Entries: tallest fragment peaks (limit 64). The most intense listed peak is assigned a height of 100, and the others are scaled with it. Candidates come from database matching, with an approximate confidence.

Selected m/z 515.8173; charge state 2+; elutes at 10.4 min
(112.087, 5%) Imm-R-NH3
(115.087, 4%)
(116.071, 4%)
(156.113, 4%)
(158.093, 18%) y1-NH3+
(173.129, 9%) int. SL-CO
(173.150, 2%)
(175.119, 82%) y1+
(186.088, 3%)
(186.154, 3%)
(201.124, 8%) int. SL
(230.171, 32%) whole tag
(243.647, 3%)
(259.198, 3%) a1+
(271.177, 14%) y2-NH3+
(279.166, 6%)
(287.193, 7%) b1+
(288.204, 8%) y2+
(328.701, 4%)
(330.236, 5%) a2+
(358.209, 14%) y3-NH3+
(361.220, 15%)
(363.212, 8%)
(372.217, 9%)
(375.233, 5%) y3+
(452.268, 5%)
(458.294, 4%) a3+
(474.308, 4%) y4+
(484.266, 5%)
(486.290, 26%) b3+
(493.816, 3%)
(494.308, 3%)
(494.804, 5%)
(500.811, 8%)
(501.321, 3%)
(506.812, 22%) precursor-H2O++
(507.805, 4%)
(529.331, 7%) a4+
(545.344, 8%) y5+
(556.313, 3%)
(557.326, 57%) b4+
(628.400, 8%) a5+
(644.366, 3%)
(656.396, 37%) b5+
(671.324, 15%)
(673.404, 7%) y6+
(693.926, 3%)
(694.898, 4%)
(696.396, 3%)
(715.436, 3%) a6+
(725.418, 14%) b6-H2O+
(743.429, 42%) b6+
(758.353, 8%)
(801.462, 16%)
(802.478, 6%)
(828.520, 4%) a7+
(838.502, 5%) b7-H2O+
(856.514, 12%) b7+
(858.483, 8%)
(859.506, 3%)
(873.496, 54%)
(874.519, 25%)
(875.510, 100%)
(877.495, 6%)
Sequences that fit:
* (tmt)-GAQAVSLR	highly likely
Modifications: a TMT 6/10/11-plex tag on the N-terminus
Elemental formula: C41[13C]4H80N13[15N]O13
Calculated monoisotopic mass: 1029.6134 Da
Mass error: +6.5 ppm
Bonds covered: 7 of 7
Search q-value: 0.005
Protein match: Carboxypeptidase (CHLRE_17g746597v5, A0A2K3CS44)
Organism: Chlamydomonas reinhardtii
Residues whose order the peaks leave open: none

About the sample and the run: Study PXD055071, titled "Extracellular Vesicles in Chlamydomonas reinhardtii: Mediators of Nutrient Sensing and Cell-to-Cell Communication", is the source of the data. Source organism: Chlamydomonas reinhardtii. The sample: material: extracellular vesicles from culture medium. The digesting enzyme was trypsin. MS instrument: Orbitrap Fusion | fragmentation: HCD.